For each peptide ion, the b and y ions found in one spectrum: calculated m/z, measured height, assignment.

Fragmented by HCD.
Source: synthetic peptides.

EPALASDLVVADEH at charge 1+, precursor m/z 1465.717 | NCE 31
156.077 58 y1
285.119 23 y2
400.146 26 y3
471.183 60 y4
482.261 20 b5
570.252 100 y5
684.320 36 b7
782.404 28 y7
797.404 58 b8
896.472 37 b9
984.463 23 y9

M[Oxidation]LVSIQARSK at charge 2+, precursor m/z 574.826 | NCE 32
147.113 5 y1
261.127 52 b2
351.716 1 y6++
360.195 59 b3
390.246 5 y3
395.233 5 y7++
444.767 13 y8++
447.227 4 b4
458.258 1 b8++
461.283 12 y4
501.309 3 y9++
560.311 1 b5
589.342 29 y5
688.370 1 b6
702.426 19 y6
789.458 100 y7
888.526 63 y8
915.508 1 b8
1001.610 5 y9

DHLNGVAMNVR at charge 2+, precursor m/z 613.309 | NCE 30
175.119 9 y1
253.093 100 b2
274.187 1 y2
366.177 36 b3
388.230 3 y3
480.220 7 b4
519.271 5 y4
537.242 4 b5
555.795 11 y10++
590.308 20 y5
636.310 4 b6
689.376 6 y6
707.347 1 b7
746.398 25 y7
860.441 64 y8
973.525 45 y9

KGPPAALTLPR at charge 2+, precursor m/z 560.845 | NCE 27
175.119 1 y1
186.124 1 b2
272.172 3 y2
283.176 1 b3
380.229 1 b4
385.256 1 y3
419.761 5 y8++
451.266 1 b5
468.287 100 y9++
486.303 3 y4
496.798 6 y10++
522.303 1 b6
599.388 4 y5
635.388 1 b7
670.425 4 y6
736.435 1 b8
741.462 4 y7
838.515 19 y8
849.519 3 b9
935.567 4 y9
946.572 1 b10
992.589 23 y10

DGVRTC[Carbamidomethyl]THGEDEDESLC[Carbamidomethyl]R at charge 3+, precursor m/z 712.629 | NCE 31
175.119 73 y1
464.209 83 b8++
492.719 68 b9++
535.266 47 y4
557.241 66 b10++
614.754 100 b11++
664.308 51 y5
673.768 54 y11++
736.789 52 b13++
779.335 42 y6
790.351 66 b7
908.378 99 y7
1023.405 93 y8
1209.469 93 y10

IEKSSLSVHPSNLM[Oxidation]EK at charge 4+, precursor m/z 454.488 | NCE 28
147.113 15 y1
243.134 5 b2
276.155 16 y2
369.179 11 y6++
417.705 21 y7++
423.191 3 y3
427.226 2 b12+++
486.234 8 y8++
491.272 5 b9++
524.940 9 y14+++
536.275 100 y4
545.293 5 b5
567.954 24 y15+++
579.285 31 y10++
635.827 5 y11++
640.336 7 b12++
679.343 5 y12++
722.859 20 y13++
737.350 6 y6
770.395 3 b14++
834.403 16 y7
844.477 2 b8

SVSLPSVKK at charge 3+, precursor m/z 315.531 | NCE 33
147.113 27 y1
187.108 25 b2
274.140 3 b3
275.208 61 y2
279.684 41 y5++
374.276 19 y3
429.276 1 y8++
461.308 54 y4
558.361 100 y5
758.477 2 y7

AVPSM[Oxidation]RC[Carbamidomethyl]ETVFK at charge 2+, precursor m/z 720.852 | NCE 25
147.113 8 y1
171.113 6 b2
268.166 1 b3
294.181 21 y2
494.297 3 y4
524.731 2 b9++
574.265 4 b10++
635.800 100 y10++
947.407 4 b8
1048.455 4 b9
1147.523 16 b10
1270.592 14 y10
1294.592 8 b11

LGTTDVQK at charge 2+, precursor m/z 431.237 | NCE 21
147.113 20 y1
171.113 38 b2
272.160 10 b3
346.185 15 y6++
489.267 6 y4
590.314 29 y5
691.362 57 y6
715.362 5 b7
748.384 100 y7

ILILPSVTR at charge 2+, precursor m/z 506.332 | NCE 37
175.119 10 y1
227.175 94 b2
276.167 2 y2
280.164 16 y5++
336.706 1 y6++
340.259 14 b3
375.235 3 y3
393.248 1 y7++
453.344 1 b4
462.267 7 y4
559.320 100 y5
672.404 39 y6
785.488 62 y7
898.572 9 y8